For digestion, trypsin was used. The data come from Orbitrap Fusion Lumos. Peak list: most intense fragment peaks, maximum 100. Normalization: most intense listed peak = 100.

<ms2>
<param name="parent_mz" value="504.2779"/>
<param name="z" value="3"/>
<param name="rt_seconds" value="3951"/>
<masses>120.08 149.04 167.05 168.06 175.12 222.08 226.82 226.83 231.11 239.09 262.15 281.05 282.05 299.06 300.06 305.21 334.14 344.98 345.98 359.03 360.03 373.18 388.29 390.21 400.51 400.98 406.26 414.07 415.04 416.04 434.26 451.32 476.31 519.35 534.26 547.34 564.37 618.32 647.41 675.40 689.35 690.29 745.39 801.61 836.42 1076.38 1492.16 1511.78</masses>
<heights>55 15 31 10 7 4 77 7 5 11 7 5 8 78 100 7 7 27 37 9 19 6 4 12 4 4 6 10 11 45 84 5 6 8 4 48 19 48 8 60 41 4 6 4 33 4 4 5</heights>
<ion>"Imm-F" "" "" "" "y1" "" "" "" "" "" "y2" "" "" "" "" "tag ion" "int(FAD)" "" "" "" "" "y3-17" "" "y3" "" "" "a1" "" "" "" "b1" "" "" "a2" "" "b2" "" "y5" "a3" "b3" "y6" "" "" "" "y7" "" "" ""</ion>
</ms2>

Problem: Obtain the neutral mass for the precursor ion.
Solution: The neutral mass is 1509.812 Da, from (m/z − 1.00728) × 3.

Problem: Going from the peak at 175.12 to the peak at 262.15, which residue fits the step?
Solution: Observed 87.03, residue mass 87.03, matched to serine (S).

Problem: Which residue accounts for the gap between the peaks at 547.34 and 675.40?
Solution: Measured gap 128.06 versus residue mass 128.06: a match to glutamine (Q).

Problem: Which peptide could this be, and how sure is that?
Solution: [TMTpro]-ELQFADLQSR 99%

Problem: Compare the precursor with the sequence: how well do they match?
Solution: Calculated m/z 504.2777 implies an error of +0.4 ppm.

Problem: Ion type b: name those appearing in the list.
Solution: b1, b2 and b3.

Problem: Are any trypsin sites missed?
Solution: Missed sites: 0.